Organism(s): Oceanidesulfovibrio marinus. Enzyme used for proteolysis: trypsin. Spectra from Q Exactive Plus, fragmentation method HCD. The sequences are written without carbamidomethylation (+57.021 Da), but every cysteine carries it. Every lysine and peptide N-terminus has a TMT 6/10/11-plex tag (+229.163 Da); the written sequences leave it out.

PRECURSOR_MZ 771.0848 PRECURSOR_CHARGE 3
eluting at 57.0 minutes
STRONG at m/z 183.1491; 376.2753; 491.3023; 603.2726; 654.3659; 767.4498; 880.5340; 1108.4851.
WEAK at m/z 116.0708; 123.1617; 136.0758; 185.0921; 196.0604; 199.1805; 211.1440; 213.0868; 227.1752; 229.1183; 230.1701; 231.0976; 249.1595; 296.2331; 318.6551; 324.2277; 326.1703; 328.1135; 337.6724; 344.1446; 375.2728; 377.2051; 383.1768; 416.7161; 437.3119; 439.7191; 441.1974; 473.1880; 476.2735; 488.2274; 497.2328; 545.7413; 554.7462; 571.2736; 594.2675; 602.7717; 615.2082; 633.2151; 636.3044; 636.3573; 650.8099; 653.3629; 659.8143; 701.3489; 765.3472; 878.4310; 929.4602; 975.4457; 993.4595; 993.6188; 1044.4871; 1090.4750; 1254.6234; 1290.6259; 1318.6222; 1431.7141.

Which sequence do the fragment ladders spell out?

The precursor ion (m/z 771.0848, charge 3+) has a neutral mass of 2310.233 Da.

y series from the C-terminal end, starting value H2O + H+ (19.018):
y1 376.2753: +357.2575 = K(+229.16)
y2 491.3023: +115.0270 = D
y3 654.3659: +163.0636 = Y
y4 767.4498: +113.0839 = L/I
y5 880.5340: +113.0842 = L/I
y6 993.6188: +113.0848 = L/I
From the final y ion to the full peptide (MH+): 1317.62 = a gap that this step does not resolve

b series | from N-terminus | start H+ (1.007):
b1 377.2051: +376.1978 = M(+15.99) with the terminal +229.16
b2 476.2735: +99.0684 = V
b3 636.3044: +160.0309 = C(+57.02)
b4 765.3472: +129.0428 = E
b5 878.4310: +113.0838 = L/I
b6 993.4595: +115.0285 = D
b7 1108.4851: +115.0256 = D
b9 1318.6222: +210.1371 = perhaps L/I + P (order unknown)
b10 1431.7141: +113.0919 = L/I

From these steps alone: M[+15.9949]VCELDD[210.1371 Da]LLLYDK. Any L could be I.

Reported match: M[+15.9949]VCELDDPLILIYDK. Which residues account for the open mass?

210.1371 Da is PL, whose residues add up to 210.137.
Whole peptide: calculated 2310.226 Da, measured 2310.233.

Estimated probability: 0.99
Explained peaks: 136.0758 = imm(Y), 183.1491 = int(PL-28), 185.0921 = int(DP-28), 199.1805 = int(LI-28), 211.1440 = int(PL), 213.0868 = int(DP), 227.1752 = int(LI), 229.1183 = int(LD), 230.1701 = whole tag, 324.2277 = int(PLI), 326.1703 = int(DPL), 328.1135 = int(DDP), 344.1446 = int(LDD), 376.2753 = y1, 377.2051 = b1, 437.3119 = int(PLIL), 441.1974 = int(LDDP), 473.1880 = int(ELDD), 476.2735 = b2, 491.3023 = y2, 636.3044 = b3, 636.3573 = y3-18, 654.3659 = y3, 701.3489 = b4-64, 765.3472 = b4, 767.4498 = y4, 878.4310 = b5, 880.5340 = y5, 929.4602 = b6-64, 975.4457 = b6-18, 993.4595 = b6, 993.6188 = y6, 1044.4871 = b7-64, 1090.4750 = b7-18, 1108.4851 = b7, 1254.6234 = b9-64, 1290.6259 = a9, 1318.6222 = b9, 1431.7141 = b10